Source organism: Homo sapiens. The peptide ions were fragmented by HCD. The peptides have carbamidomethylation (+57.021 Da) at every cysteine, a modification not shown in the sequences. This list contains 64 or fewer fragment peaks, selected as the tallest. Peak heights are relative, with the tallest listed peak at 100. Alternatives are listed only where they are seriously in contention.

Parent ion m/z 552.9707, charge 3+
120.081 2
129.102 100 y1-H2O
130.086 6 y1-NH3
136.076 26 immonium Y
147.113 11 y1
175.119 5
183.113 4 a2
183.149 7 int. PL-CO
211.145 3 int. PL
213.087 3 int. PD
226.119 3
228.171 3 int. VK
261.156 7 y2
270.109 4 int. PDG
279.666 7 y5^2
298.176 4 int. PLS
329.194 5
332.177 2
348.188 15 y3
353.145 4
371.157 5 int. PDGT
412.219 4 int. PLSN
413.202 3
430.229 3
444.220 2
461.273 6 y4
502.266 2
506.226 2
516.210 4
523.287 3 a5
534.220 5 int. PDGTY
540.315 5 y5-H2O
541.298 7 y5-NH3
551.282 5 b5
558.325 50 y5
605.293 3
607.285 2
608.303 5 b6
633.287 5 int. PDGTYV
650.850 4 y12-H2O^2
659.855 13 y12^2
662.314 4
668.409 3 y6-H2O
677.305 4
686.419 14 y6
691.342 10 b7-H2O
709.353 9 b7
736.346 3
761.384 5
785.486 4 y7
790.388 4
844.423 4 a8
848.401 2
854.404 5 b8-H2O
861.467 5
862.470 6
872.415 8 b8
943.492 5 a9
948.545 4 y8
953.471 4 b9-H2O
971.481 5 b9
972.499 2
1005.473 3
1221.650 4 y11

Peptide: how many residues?
15 residues in total.

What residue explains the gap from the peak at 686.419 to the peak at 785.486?
The residue mass of valine (V) is 99.068, which matches the gap of 99.067.

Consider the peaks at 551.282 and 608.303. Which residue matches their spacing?
Difference 57.021, in line with glycine (G) (residue mass 57.021).

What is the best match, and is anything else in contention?
1. (pyro)-QVKPDGTYVKPLSNK | 99%

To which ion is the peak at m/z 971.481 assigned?
The ion b9 accounts for m/z 971.481: the first 9 residues (QVKPDGTYV), charge 1+.

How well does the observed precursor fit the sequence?
Theoretical m/z 552.9700; mass error +1.2 ppm.